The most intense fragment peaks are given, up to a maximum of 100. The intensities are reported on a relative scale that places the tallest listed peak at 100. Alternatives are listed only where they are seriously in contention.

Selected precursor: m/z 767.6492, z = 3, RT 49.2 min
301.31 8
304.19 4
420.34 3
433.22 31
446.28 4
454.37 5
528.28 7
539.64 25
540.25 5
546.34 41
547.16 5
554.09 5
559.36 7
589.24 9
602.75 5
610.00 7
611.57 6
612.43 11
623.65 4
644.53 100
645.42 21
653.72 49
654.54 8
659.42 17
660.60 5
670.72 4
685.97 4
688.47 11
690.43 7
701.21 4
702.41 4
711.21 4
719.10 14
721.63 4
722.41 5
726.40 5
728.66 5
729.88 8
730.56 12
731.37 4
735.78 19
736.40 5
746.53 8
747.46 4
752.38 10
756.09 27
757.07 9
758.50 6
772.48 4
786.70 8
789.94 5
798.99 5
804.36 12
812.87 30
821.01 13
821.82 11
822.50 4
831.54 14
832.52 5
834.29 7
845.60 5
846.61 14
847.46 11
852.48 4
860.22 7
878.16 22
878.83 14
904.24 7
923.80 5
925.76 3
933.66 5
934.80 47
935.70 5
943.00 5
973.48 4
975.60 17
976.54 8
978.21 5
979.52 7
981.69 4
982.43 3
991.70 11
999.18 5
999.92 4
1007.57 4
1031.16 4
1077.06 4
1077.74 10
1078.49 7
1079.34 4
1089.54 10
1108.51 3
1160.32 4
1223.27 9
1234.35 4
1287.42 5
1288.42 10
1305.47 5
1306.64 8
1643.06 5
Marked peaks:
304.19	y(2) +ER
433.22	y(3) +E
546.34	y(4) +I
659.42	y(5) +L
730.56	y(6) +A
831.54	y(7) +T
821.01	y(13)²⁺
943.00	y(15)²⁺ +DE
904.24	b(7)
653.72	b(10)²⁺ +C(cam)EN
735.78	b(11)²⁺ +Y
934.80	b(15)²⁺
528.28	y(4)-H2O
812.87	b(13)-H2O²⁺
547.16	y(4) M+1
660.60	y(5) M+1
731.37	y(6) M+1
832.52	y(7) M+1
Top hit: DWDDEENC(cam)ENYTALIEER 99%
PTMs: carbamidomethylation on C8; Calculated mass: 2299.9175 Da; Cleavages seen: 10 of 17; Source protein: Testicular spindle-associated protein SHCBP1L (Shcbp1l, Q3TTP0); Residues: 252-269; Taxon: Mus musculus; Observed mass: 2299.926 Da; Residues whose order the peaks leave open: D1-D3, D4-E5, E6-N7, C8-N10, E17-R18

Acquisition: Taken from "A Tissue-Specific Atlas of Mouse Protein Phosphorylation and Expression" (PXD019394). The material is from Mus musculus. Sample conditions: run type: fraction series; material: testis; extract: phosphopeptides, SCX-IMAC enrichment; fraction: 6. Proteins were cut into peptides with trypsin. Peptides were fragmented with CID and the spectra were recorded on LTQ Orbitrap. MS2 resolution: low (0.5 m/z tolerance).